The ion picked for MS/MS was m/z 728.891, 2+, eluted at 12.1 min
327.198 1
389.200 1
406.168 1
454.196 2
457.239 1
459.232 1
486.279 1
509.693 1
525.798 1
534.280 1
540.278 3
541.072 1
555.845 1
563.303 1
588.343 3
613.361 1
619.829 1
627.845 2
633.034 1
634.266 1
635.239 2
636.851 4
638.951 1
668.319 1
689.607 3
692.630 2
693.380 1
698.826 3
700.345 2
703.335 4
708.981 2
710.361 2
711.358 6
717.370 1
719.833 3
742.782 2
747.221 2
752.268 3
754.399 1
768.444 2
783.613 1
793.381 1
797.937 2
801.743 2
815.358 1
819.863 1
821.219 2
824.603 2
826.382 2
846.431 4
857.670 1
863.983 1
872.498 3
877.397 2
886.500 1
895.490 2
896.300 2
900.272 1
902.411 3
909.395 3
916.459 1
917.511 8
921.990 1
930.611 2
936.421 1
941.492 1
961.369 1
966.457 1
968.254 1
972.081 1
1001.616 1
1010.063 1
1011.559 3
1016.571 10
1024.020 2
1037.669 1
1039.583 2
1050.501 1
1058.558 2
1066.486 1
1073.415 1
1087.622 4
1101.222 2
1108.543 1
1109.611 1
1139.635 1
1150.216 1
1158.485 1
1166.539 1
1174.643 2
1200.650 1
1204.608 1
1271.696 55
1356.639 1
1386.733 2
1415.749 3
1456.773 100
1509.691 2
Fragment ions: 534.280 -> y6, 917.511 -> y10, 1016.571 -> y11 +V, 1087.622 -> y12 +A, 1174.643 -> y13 +S, 1271.696 -> y14 +P, 693.380 -> y15^2+ +N, 540.278 -> b6, 668.319 -> b8 +AG, 1109.611 -> b12, 627.845 -> y14-NH3^2+, 1456.773 -> parent
Match: ANPSAVAGRVSVGGSK
ID confidence: 99%
Lower-ranked matches: n/a
PTMs: none; Formula: C60H105N21O21; Calculated monoisotopic mass: 1455.7794 Da; Intensity explained: 56%; Source protein: CLIP-associating protein 2 (Clasp2, Q99JD4); Position in protein: 348-363; Protein's organism: Rattus norvegicus; Stretches of unproven order: A7-G8, R9-V10, S11-V12, G13-K16

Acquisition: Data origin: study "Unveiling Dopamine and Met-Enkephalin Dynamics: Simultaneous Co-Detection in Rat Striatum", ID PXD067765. This sample is of Rattus norvegicus origin. Released neuropeptides captured on C18 microbeads placed on striatal slices, eluted and analysed by nanoLC-nanoESI-TIMS-MS/MS on a Bruker timsTOF Pro 2. Sample details: material: striatal slice releasate; extract: C18 microbead capture. The analysis was done without digesting the sample with a protease. Mass spectrometer: timsTOF Pro 2.